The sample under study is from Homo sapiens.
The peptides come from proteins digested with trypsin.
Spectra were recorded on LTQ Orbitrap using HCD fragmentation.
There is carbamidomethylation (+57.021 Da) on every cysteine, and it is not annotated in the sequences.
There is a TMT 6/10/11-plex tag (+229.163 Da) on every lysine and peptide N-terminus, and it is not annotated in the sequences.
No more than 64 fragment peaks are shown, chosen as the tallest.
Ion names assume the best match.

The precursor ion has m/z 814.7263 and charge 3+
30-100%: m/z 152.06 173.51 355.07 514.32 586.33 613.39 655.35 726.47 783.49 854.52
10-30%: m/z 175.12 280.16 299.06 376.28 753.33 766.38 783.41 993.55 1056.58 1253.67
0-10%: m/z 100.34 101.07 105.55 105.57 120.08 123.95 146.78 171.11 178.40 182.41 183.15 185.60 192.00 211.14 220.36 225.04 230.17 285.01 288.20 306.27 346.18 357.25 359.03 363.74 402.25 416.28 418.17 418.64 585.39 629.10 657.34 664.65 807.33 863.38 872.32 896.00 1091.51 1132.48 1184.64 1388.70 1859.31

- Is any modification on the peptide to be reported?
  Yes. The peptide carries the following: phosphorylation on S11 and phosphorylation on S15.

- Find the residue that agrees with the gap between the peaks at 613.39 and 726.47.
  The spacing comes out at 113.08. That corresponds to leucine or isoleucine (L/I), residue mass 113.08.

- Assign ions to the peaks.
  {"175.12": "y1 +R", "288.20": "y2 +L", "402.25": "y3 +N", "586.33": "y5 +PS", "753.33": "y6 +S(ph)", "514.32": "b3 +GLN", "613.39": "b4 +V", "726.47": "b5 +I", "783.49": "b6 +G", "854.52": "b7 +A", "1056.58": "b9 +SD", "1184.64": "b10 +Q", "655.35": "y6-98", "783.41": "y7-98", "863.38": "y7-18", "993.55": "y9-98", "1253.67": "b11-98", "585.39": "a4", "171.11": "internal IG", "183.15": "internal PL-28", "211.14": "internal PL", "101.07": "imm Q", "230.17": "whole tag"}

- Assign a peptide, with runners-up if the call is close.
  1. GLNVIGASDQS(ph)PLQS(ph)PSNLR [very high]